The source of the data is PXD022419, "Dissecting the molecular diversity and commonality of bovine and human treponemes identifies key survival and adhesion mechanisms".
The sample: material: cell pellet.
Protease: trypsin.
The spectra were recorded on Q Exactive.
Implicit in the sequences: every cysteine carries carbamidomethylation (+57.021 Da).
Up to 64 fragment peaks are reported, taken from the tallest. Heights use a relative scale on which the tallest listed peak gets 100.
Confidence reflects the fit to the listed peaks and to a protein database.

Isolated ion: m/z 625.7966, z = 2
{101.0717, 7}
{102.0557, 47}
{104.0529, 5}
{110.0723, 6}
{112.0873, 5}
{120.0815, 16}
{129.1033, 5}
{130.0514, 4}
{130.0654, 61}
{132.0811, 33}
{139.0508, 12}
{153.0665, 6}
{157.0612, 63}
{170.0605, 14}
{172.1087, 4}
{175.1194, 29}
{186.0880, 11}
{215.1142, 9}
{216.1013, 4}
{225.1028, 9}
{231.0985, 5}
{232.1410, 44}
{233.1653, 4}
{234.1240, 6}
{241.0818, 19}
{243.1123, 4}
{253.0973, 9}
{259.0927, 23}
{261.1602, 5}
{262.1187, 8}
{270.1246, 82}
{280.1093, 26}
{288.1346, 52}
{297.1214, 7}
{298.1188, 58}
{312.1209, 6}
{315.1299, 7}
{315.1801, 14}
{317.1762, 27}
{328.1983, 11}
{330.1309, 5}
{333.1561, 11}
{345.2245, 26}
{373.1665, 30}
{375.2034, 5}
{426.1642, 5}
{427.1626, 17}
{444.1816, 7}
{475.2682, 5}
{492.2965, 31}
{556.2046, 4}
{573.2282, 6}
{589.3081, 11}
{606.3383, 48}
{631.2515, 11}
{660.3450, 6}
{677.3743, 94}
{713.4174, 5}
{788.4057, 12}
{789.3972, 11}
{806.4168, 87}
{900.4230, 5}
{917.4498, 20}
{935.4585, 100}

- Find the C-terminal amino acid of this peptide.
  Arginine (R).

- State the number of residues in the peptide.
  It contains 10 residues.

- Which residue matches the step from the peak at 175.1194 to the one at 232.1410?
  The residue matching the gap of 57.0216 is glycine (G), residue mass 57.0215.

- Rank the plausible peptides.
  EWEEANFLGR (prob. 99%)

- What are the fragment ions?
  935.46 → y8
677.37 → y6
806.42 → y7
298.12 → b2-H2O
288.13 → a2
606.34 → y5
102.06 → a1
232.14 → y2
492.30 → y4
175.12 → y1
345.22 → y3
259.09 → int. EE
917.45 → y8-H2O
241.08 → int. EE-H2O
427.16 → b3-H2O
120.08 → immonium F
788.41 → y7-H2O
186.09 → int. AN
589.31 → y5-NH3
328.20 → y3-NH3
333.16 → int. ANF
789.40 → y7-NH3
215.11 → y2-NH3
262.12 → int. NF
297.12 → int. EAN-H2O
315.13 → int. EAN
312.12 → int. EEA-H2O
234.12 → int. NF-CO
660.35 → y6-NH3
112.09 → immonium R-NH3
231.10 → int. EE-CO
375.20 → int. NFL
330.13 → int. EEA
261.16 → int. FL
475.27 → y4-NH3
233.17 → int. FL-CO
556.20 → b4-H2O

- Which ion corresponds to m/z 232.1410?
  You are looking at y2 at m/z 232.1410, which corresponds to the last 2 residues (GR), charge 1+.

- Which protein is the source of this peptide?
  Peptidase M20 dimerisation domain-containing protein (HMPREF9195_00458, A0AA87TFN8, Treponema medium), residues 256 to 265.